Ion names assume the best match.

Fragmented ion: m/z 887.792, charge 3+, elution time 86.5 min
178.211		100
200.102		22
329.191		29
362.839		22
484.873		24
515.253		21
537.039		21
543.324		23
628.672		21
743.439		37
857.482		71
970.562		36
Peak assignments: y3 = 329.191, y5 = 543.324, y7 = 743.439, y8 = 857.482, y9 = 970.562, internal AQ = 200.102
Suggested sequence: SIAQVAELSIADC(+57.02)ADFLNSLTLGPR
P(correct): 0.60
Precursor neutral mass: 2660.354 Da

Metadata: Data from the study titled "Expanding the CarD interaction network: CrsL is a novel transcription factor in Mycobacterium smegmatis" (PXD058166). Species sampled: Mycolicibacterium smegmatis. The peptides result from digestion with trypsin. Instrument: Orbitrap Fusion Lumos (fragmentation by HCD).